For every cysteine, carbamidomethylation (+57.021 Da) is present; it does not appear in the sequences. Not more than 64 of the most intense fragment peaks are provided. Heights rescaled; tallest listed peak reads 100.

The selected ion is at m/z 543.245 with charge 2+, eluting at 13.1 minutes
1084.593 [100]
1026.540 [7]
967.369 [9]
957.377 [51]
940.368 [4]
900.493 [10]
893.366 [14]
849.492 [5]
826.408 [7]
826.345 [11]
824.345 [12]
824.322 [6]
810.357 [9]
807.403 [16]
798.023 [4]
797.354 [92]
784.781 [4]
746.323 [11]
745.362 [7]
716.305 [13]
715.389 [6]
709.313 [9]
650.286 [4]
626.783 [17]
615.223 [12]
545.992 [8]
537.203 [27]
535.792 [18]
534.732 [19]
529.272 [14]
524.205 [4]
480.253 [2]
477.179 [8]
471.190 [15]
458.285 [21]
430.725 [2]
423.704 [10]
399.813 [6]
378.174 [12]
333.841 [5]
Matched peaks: 534.732 is prec-NH3++; 537.203 is y4; 650.286 is y5; 709.313 is b5; 797.354 is y6; 824.345 is b6; 893.366 is b7-H2O; 940.368 is y7-NH3; 957.377 is y7
Best hit: KCFICDSR [50%] or KCFLCDSR [50%]
Observed mass: 1084.475 Da

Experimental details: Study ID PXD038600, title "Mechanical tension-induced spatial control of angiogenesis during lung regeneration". The sample was prepared from Mus musculus. Decellularized lung ECM solubilized in SDS/Tris/DTT, sonicated, cleaned by stacking gel, 200 µg protein reduced, alkylated, trypsin-digested, C18-desalted; LC-MS/MS on Q Exactive HF. Proteins were cut into peptides with trypsin. Analysis was carried out on Q Exactive HF.